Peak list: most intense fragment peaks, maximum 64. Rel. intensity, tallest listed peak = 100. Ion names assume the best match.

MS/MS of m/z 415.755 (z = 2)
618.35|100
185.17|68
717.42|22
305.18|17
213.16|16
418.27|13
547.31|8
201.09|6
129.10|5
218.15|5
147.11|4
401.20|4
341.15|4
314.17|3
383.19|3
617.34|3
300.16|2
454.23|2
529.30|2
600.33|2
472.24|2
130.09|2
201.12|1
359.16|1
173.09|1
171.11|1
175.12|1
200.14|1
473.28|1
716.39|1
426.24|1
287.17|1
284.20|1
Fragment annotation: 129.10 -> y1-H2O; 130.09 -> y1-NH3; 147.11 -> y1; 171.11 -> int. VA; 173.09 -> int. AE-CO; 185.17 -> a2; 200.14 -> y2-H2O; 201.09 -> int. AE; 201.12 -> y2-NH3; 213.16 -> b2; 218.15 -> y2; 284.20 -> b3; 287.17 -> y3-H2O; 300.16 -> int. VAE; 305.18 -> y3; 314.17 -> int. AEI; 401.20 -> int. AEIS; 418.27 -> y4; 529.30 -> y5-H2O; 547.31 -> y5; 600.33 -> y6-H2O; 618.35 -> y6; 717.42 -> y7
Leading candidate: LVAEISAK
Estimated probability: 99%
PTMs: none; Elemental formula: C37H67N9O12; Theoretical neutral mass: 829.4909 Da; Backbone bonds with an ion: 7 of 7; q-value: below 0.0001; Precursor neutral mass: 829.495 Da; Order not fixed by the main ion series: none

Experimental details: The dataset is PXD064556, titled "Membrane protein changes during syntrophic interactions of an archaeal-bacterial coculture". The study's record names Nitratidesulfovibrio vulgaris str. Hildenborough and Methanococcus maripaludis S2. Sample details: material: whole cells; medium: CCMA medium, anaerobic, 37 °C; time: stationary phase. Digestion was done with trypsin. The fragmentation method was HCD, and the measurements were made on Orbitrap Exploris 480.